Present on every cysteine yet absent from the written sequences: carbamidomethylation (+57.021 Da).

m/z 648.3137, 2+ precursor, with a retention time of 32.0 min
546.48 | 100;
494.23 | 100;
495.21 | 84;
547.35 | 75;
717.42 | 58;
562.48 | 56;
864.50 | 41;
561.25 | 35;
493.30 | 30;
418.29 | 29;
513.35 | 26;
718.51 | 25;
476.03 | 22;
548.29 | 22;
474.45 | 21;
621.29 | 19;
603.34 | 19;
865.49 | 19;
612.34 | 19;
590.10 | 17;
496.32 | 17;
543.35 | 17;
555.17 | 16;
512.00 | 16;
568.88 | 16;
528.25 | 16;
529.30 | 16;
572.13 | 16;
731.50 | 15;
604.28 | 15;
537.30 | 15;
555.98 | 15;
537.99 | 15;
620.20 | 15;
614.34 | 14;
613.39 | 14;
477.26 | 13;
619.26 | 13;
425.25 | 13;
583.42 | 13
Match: VSSGTFAVEQDR (confident)
PTMs: none
Molecular formula: C54H86N16O21
Calculated mass: 1294.6153 Da
Error: -1.9 ppm
Intensity explained: 21%
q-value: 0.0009
Species: Trypanosoma cruzi
Order not fixed by the main ion series: V1-S3, G4-T5, A7-E9, Q10-R12
Peak assignments:
546.48 | 100 (unassigned);
494.23 | 100 (unassigned);
495.21 | 84 (unassigned);
547.35 | 75 (unassigned);
717.42 | 58 (y6);
562.48 | 56 (unassigned);
864.50 | 41 (y7);
561.25 | 35 (b6-H2O);
493.30 | 30 (unassigned);
418.29 | 29 (y3);
513.35 | 26 (unassigned);
718.51 | 25 (y6 13C);
476.03 | 22 (unassigned);
548.29 | 22 (unassigned);
474.45 | 21 (unassigned);
621.29 | 19 (unassigned);
603.34 | 19 (unassigned);
865.49 | 19 (y7 13C);
612.34 | 19 (unassigned);
590.10 | 17 (unassigned);
496.32 | 17 (unassigned);
543.35 | 17 (unassigned);
555.17 | 16 (unassigned);
512.00 | 16 (y9 2+);
568.88 | 16 (unassigned);
528.25 | 16 (unassigned);
529.30 | 16 (unassigned);
572.13 | 16 (unassigned);
731.50 | 15 (b8-H2O);
604.28 | 15 (unassigned);
537.30 | 15 (unassigned);
555.98 | 15 (unassigned);
537.99 | 15 (unassigned);
620.20 | 15 (unassigned);
614.34 | 14 (unassigned);
613.39 | 14 (unassigned);
477.26 | 13 (unassigned);
619.26 | 13 (unassigned);
425.25 | 13 (unassigned);
583.42 | 13 (unassigned)

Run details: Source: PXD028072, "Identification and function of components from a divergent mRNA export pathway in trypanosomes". Taxon: Trypanosoma cruzi Dm28c. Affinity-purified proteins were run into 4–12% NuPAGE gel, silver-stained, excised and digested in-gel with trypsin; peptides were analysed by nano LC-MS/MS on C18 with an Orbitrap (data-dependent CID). Recorded for this sample: strain: Dm28c; treatment: pull-down bait TceIF4AIII. Digestion protease: trypsin. The instrument in this experiment was LTQ Orbitrap XL ETD. Fragment m/z values are accurate only to about 0.5.